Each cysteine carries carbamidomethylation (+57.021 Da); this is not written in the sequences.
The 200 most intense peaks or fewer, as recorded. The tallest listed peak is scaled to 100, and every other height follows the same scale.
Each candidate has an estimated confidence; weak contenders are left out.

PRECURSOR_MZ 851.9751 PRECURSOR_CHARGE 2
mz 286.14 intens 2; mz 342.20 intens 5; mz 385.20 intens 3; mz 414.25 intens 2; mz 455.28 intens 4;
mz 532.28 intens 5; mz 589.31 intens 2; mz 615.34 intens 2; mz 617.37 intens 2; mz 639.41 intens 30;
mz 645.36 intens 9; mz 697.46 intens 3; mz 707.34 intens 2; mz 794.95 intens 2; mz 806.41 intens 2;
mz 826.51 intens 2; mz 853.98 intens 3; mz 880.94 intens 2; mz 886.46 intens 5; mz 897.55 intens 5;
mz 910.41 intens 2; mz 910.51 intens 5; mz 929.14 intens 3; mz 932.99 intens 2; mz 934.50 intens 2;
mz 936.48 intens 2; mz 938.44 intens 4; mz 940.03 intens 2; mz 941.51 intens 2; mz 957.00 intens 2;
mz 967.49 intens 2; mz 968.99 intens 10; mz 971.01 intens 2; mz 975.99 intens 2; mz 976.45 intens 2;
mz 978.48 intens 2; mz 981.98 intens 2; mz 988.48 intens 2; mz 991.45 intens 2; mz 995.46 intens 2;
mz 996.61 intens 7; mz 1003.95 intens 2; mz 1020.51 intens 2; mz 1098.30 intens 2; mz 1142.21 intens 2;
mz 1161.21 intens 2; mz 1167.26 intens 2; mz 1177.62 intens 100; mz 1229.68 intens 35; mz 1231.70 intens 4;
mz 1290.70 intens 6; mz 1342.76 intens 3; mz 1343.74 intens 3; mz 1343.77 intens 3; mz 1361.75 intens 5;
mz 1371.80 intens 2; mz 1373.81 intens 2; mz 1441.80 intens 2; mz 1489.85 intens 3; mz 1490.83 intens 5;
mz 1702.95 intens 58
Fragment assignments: y6 697.46, b6 707.34, b7 806.41, y7 826.51, y8 897.55, b9-H2O 988.48, y9 996.61, y12 1371.80, precursor 1702.95
Best match: MSIFDIVAEPLVIQK 90%
PTMs: none
Calculated mass: 1701.9375 Da
Backbone bonds with an ion: 5 of 14
Source protein: Nickel import system ATP-binding protein NikD (CSP5_0340, A0A1N5SSI7)
Observed mass: 1701.936 Da

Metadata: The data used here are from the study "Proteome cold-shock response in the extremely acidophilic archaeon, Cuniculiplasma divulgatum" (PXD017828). The biological source of the sample is Cuniculiplasma divulgatum. The sample: strain: S5 (JCM 30642T); material: cells; medium: modified DSMZ medium 88. Cleaved with trypsin.